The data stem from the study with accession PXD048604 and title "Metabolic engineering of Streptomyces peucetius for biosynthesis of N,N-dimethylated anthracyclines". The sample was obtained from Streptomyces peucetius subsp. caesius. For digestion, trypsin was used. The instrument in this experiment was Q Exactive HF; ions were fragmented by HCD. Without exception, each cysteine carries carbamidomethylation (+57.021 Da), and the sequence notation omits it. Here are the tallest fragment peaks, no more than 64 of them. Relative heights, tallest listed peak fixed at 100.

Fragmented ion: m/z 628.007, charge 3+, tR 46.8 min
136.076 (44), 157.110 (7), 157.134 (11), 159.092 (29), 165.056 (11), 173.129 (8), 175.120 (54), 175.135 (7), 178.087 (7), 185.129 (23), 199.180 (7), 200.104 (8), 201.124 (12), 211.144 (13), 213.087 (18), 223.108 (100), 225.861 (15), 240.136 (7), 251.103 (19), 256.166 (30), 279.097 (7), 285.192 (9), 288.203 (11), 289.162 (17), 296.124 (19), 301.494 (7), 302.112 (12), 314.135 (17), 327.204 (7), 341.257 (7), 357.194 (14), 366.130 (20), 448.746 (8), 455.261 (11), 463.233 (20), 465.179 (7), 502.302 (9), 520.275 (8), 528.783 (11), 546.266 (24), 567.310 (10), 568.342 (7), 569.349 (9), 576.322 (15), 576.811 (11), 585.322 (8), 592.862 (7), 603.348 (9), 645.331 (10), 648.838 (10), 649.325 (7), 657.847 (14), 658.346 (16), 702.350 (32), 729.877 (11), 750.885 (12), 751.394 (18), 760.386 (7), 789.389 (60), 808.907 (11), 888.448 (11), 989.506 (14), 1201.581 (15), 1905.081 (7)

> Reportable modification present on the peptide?
No, none to report.

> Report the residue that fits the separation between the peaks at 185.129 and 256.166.
For a gap of 71.037, the match is alanine (A), with residue mass 71.037.

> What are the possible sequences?
IAAIAAGLPDTVSGVQENR (0.99)

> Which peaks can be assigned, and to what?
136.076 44 ?
157.110 7 y1-H2O
157.134 11 a2
159.092 29 ?
165.056 11 ?
173.129 8 ?
175.120 54 y1
175.135 7 ?
178.087 7 ?
185.129 23 b2
199.180 7 ?
200.104 8 internal-AAG
201.124 12 ?
211.144 13 ?
213.087 18 ?
223.108 100 ?
225.861 15 ?
240.136 7 ?
251.103 19 ?
256.166 30 b3
279.097 7 ?
285.192 9 ?
288.203 11 ?
289.162 17 y2
296.124 19 internal-PDT-H2O
301.494 7 ?
302.112 12 ?
314.135 17 internal-PDT
327.204 7 internal-AAIA
341.257 7 ?
357.194 14 ?
366.130 20 ?
448.746 8 ?
455.261 11 ?
463.233 20 ?
465.179 7 ?
502.302 9 ?
520.275 8 ?
528.783 11 ?
546.266 24 y4
567.310 10 ?
568.342 7 b7
569.349 9 ?
576.322 15 ?
576.811 11 ?
585.322 8 ?
592.862 7 ?
603.348 9 ?
645.331 10 y5
648.838 10 y12-H2O(2+)
649.325 7 y12-NH3(2+)
657.847 14 y12(2+)
658.346 16 y12(2+) isotope
702.350 32 y6
729.877 11 ?
750.885 12 ?
751.394 18 ?
760.386 7 ?
789.389 60 y7
808.907 11 ?
888.448 11 y8
989.506 14 y9
1201.581 15 y11
1905.081 7 ?

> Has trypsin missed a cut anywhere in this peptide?
None were missed.